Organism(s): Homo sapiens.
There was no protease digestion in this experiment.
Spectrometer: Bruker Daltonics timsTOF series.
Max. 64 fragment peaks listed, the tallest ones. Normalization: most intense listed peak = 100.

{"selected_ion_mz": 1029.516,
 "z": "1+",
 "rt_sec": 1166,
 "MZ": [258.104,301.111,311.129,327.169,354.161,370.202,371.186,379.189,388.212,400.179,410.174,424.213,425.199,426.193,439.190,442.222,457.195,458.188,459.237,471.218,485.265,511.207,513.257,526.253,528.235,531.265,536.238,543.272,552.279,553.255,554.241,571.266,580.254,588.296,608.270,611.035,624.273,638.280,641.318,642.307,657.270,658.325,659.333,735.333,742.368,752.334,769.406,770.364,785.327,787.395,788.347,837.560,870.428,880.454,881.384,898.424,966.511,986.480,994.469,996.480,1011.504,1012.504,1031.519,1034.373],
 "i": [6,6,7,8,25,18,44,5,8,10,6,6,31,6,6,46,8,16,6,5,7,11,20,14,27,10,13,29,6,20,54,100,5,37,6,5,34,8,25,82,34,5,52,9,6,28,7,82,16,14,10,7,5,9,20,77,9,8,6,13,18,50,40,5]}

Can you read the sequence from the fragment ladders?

Converting the precursor at m/z 1029.516 (1+) to neutral mass gives 1028.509 Da.

y series, read from the C-terminus, starting from water plus a proton (19.018):
y? 388.212: +369.194 = a stretch of undetermined residues
y? 588.296: +200.084 = possibly A + E (order not shown)
y? 659.333: +71.037 = A
The gap from the last y ion to the whole peptide (MH+) is 370.18, which corresponds to a stretch of undetermined residues

b series | from N-terminus | start H+ (1.007):
b2 258.104: +257.097 = possibly A + W, or E + Q (order not shown)
b3 371.186: +113.082 = L/I
b4 442.222: +71.036 = A
b5 571.266: +129.044 = E
b6 642.307: +71.041 = A
b7 770.364: +128.057 = Q
b8 898.424: +128.060 = Q
Going from the last b ion to the whole peptide (MH+ minus water): 113.08 = L/I

From these steps alone: <257.097>LAEAQQL. Read L as L or I.

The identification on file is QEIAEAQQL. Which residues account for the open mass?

257.097 Da is QE, whose residues add up to 257.101.
The peptide's calculated mass is 1028.514 Da.

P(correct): 99%
Peak assignments:
mz,ion
388.212,y3+ +QQL
588.296,y5+ +EA
659.333,y6+ +A
258.104,b2+ +QE
371.186,b3+ +I
442.222,b4+ +A
571.266,b5+ +E
642.307,b6+ +A
770.364,b7+ +Q
898.424,b8+ +Q
370.202,y3-H2O+
641.318,y6-H2O+
424.213,b4-H2O+
425.199,b4-NH3+
553.255,b5-H2O+
554.241,b5-NH3+
752.334,b7-H2O+
881.384,b8-NH3+
543.272,a5+
742.368,a7+
870.428,a8+
1011.504,p-H2O+
1012.504,p-NH3+
400.179,int AEAQ
457.195,int EAQQ